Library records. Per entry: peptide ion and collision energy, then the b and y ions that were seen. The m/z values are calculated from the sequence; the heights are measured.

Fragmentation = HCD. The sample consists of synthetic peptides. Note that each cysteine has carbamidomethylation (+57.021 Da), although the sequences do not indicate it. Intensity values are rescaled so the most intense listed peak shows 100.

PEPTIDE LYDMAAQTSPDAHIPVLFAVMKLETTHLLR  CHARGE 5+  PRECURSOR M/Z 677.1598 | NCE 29
175.119   10 = y1
269.677   3 = y4^2+
277.155   38 = b2
288.203   6 = y2
320.200   3 = y5^2+
392.182   80 = b3
401.287   6 = y3
447.595   2 = y11^3+
471.275   3 = y12^3+
491.788   6 = y8^2+
520.297   7 = y13^3+
523.222   5 = b4
538.346   9 = y4
555.835   11 = y9^2+
594.259   12 = b5
621.355   19 = y10^2+
623.366   38 = y16^3+
639.394   9 = y5
661.060   2 = y17^3+
665.296   6 = b6
670.890   10 = y11^2+
706.408   19 = y12^2+
706.747   4 = y18^3+
730.426   11 = y19^3+
740.441   11 = y6
779.942   27 = y13^2+
793.355   3 = b7
801.119   54 = y21^3+
830.130   40 = y22^3+
836.484   19 = y14^2+
855.911   3 = b16^2+
863.812   67 = y23^3+
869.484   21 = y7
886.019   6 = y15^2+
906.498   21 = y24^3+
930.177   30 = y25^3+
934.545   100 = y16^2+
953.857   22 = y26^3+
982.568   28 = y8
991.087   13 = y17^2+
997.537   4 = y27^3+
1059.616   7 = y18^2+
1095.135   2 = y19^2+
1110.663   11 = y9
1152.648   2 = y20^2+
1201.175   12 = y21^2+
1241.703   7 = y10
1244.691   3 = y22^2+
1295.215   2 = y23^2+
1340.772   3 = y11

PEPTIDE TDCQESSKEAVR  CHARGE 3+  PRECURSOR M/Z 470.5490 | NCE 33
175.119   37 = y1
217.082   39 = b2
345.224   18 = y3
388.717   14 = y7^2+
453.238   20 = y8^2+
474.267   34 = y4
597.283   100 = y10^2+
602.362   11 = y5
654.796   45 = y11^2+
776.426   53 = y7
905.469   49 = y8

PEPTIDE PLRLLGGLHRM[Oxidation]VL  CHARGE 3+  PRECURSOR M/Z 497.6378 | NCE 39
132.102   53 = y1
184.126   12 = b3^2+
211.144   20 = b2
231.170   6 = y2
240.668   7 = b4^2+
297.210   5 = b5^2+
336.187   13 = y5^2+
367.245   38 = b3
480.329   25 = b4
534.307   13 = y4
557.354   54 = b10^2+
593.413   9 = b5
630.872   8 = b11^2+
650.435   15 = b6
671.366   24 = y5
697.427   5 = y12^2+
707.456   100 = b7
820.540   29 = b8

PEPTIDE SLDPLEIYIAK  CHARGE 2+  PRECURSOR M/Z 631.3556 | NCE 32
147.113   9 = y1
201.123   74 = b2
218.150   16 = y2
316.150   40 = b3
331.234   10 = y3
413.203   2 = b4
473.784   86 = y8^2+
494.297   29 = y4
526.287   1 = b5
531.297   8 = y9^2+
607.381   25 = y5
655.330   2 = b6
736.424   52 = y6
768.414   1 = b7
849.508   34 = y7
931.477   1 = b8
946.561   100 = y8
1044.561   1 = b9
1061.588   57 = y9

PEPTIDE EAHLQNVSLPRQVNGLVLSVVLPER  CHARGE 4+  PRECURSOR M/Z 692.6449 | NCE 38
175.119   94 = y1
226.119   11 = b4^2+
338.146   53 = b3
401.214   49 = y3
451.230   14 = b4
514.298   51 = y4
579.289   15 = b5
613.367   100 = y5
712.435   49 = y6
792.400   41 = b7
799.467   81 = y7
822.434   77 = b15^2+
878.976   68 = b16^2+
912.551   33 = y8
928.510   27 = b17^2+

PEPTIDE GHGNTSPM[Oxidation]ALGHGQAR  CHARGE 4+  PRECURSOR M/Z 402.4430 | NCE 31
175.119   27 = y1
195.088   54 = b2
234.104   6 = b5^2+
246.156   11 = y2
252.109   10 = b3
284.651   30 = y5^2+
313.162   27 = y6^2+
351.847   97 = y10^3+
366.152   18 = b4
369.704   28 = y7^2+
374.215   14 = y3
405.222   65 = y8^2+
431.236   70 = y4
467.200   48 = b5
478.740   50 = y9^2+
527.267   77 = y10^2+
554.232   29 = b6
568.295   32 = y5
625.316   100 = y6
738.401   31 = y7
809.438   54 = y8

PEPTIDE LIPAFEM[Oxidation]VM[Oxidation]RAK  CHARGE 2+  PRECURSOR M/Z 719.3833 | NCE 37
147.113   31 = y1
218.150   12 = y2
227.175   47 = b2
324.228   5 = b3
374.251   34 = y3
384.199   5 = y6^2+
448.720   7 = y7^2+
521.286   23 = y4
522.254   28 = y8^2+
557.773   15 = y9^2+
606.299   100 = y10^2+
620.355   33 = y5
767.390   27 = y6
896.433   32 = y7
1043.501   33 = y8
1114.538   27 = y9
1211.591   36 = y10

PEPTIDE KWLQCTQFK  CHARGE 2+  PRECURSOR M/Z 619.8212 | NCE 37
147.113   44 = y1
278.666   4 = b4^2+
294.181   66 = y2
315.182   20 = b2
358.681   2 = b5^2+
422.240   19 = y3
428.266   10 = b3
523.287   42 = y4
556.324   8 = b4
683.318   69 = y5
716.355   5 = b5
811.377   45 = y6
817.403   10 = b6
924.461   100 = y7
945.461   13 = b7
1092.530   4 = b8
1110.540   49 = y8

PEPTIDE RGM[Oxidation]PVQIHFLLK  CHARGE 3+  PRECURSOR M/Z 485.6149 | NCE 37
147.113   52 = y1
181.086   27 = b3^2+
187.144   2 = y3^2+
214.130   7 = b2
260.197   20 = y2
279.147   8 = b5^2+
329.208   7 = y5^2+
343.176   6 = b6^2+
361.165   100 = b3
373.281   12 = y3
399.718   2 = b7^2+
458.218   2 = b4
468.248   63 = b8^2+
520.349   18 = y4
541.782   22 = b9^2+
557.286   21 = b5
598.324   5 = b10^2+
621.357   30 = y10^2+
657.408   24 = y5
685.345   25 = b6
798.429   40 = b7
898.551   6 = y7
935.488   4 = b8

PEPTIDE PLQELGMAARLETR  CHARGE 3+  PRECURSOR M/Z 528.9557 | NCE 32
175.119   6 = y1
211.144   14 = b2
276.167   9 = y2
339.203   6 = b3
373.219   1 = y6^2+
408.738   2 = y7^2+
468.245   3 = b4
474.258   3 = y8^2+
502.769   17 = y9^2+
518.293   2 = y4
559.311   21 = y10^2+
623.832   37 = y11^2+
655.350   1 = b12^2+
687.862   100 = y12^2+
744.404   49 = y13^2+

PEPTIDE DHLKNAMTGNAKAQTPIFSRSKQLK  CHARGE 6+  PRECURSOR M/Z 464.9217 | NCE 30
147.113   15 = y1
253.093   10 = b2
260.197   5 = y2
331.866   2 = y8^3+
340.180   4 = b6^2+
366.177   3 = b3
388.255   2 = y3
401.912   11 = y10^3+
405.700   5 = b7^2+
423.761   8 = y7^2+
451.563   2 = b13^3+
456.224   15 = b8^2+
484.735   3 = b9^2+
494.249   4 = b14^3+
497.296   100 = y8^2+
527.932   7 = b15^3+
541.756   3 = b10^2+
553.838   22 = y9^2+
560.283   2 = b16^3+
577.275   11 = b11^2+
602.364   23 = y10^2+
603.382   6 = y5
625.358   3 = y17^3+
810.393   2 = b7
993.584   2 = y8